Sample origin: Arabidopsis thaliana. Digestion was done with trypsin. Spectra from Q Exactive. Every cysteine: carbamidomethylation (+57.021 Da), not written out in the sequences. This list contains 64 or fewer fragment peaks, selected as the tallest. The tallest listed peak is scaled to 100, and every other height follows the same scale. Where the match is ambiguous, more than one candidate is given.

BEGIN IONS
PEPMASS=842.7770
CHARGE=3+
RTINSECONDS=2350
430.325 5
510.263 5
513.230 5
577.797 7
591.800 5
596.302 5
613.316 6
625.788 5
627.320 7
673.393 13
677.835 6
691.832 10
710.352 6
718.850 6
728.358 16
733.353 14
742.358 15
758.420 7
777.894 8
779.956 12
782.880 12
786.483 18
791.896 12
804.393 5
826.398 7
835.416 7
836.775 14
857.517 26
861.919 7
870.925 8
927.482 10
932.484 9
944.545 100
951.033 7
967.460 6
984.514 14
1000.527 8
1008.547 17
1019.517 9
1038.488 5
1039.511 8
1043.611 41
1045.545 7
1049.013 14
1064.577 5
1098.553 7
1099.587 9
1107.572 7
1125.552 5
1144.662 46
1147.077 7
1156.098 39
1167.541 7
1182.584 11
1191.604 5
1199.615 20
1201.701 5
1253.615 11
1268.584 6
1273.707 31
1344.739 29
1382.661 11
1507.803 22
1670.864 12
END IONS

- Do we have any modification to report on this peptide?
  Nope.

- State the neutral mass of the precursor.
  From (m/z − 1.00728) × 3 we get 2525.309 Da.

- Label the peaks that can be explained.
  510.26: b9++ | 513.23: PSQAE internal | 591.80: b10++ | 627.32: b11++ | 673.39: y6 | 691.83: b12++ | 710.35: b7-H2O | 728.36: b7 | 733.35: b13-H2O++ | 742.36: b13++ | 782.88: b14-H2O++ | 786.48: y7 | 791.90: b14++ | 826.40: b15-H2O++ | 835.42: b15++ | 836.78: precursor-H2O+++ | 857.52: y8 | 861.92: b16-H2O++ | 870.93: b16++ | 927.48: b17++ | 944.55: y9 | 1019.52: b9 | 1043.61: y10 | 1049.01: b19++ | 1098.55: b20++ | 1107.57: y20++ | 1144.66: y11 | 1147.08: y21-H2O++ | 1156.10: y21++ | 1182.58: b10 | 1199.62: y22++ | 1253.62: b11 | 1273.71: y12 | 1344.74: y13 | 1382.66: b12 | 1507.80: y14 | 1670.86: y15

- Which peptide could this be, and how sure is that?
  {"KSPSQAEKYYAETVSALNEVLAK": "99%"}

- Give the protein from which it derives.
  Oxygen-evolving enhancer protein 3-1, chloroplastic (PSBQ1, Q9XFT3), residues 200 to 222; number of other genes with the same peptide: 3.

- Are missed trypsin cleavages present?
  It contains 2, located after K1 and K8.

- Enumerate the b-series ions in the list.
  b7, b9, b10, b11, b12, b13, b14, b15, b16, b17, b19 and b20.